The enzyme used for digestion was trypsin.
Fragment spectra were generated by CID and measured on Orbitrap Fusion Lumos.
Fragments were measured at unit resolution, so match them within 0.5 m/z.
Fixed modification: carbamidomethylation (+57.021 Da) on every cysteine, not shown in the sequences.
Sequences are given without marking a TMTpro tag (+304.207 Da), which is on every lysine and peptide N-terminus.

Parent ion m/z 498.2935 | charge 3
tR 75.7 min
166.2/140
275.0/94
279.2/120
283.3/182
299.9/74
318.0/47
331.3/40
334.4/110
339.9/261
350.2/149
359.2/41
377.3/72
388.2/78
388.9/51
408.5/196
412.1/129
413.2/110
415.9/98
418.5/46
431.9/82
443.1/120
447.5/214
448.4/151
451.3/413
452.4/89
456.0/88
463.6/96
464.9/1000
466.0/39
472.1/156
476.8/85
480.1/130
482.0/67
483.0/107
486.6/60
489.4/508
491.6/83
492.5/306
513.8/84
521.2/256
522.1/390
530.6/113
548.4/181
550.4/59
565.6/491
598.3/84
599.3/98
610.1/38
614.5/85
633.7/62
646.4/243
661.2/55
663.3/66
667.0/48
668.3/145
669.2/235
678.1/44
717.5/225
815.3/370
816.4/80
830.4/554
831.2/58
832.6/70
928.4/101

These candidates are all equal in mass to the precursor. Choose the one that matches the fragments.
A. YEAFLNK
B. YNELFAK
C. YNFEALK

YEAFLNK, candidate A. The b and y ion matches total 11 for A, 5 for B and 4 for C.

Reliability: very strong, 99%
Fragment ions: 283.3 y2++; 339.9 y3++; 408.5 b4++; 451.3 y1+; 452.4 y1+ 13C; 464.9 b5++; 492.5 precursor-H2O+++; 522.1 b6++; 548.4 y2-NH3+; 565.6 y2+; 668.3 b3+; 815.3 b4+; 816.4 b4+ 13C; 928.4 b5+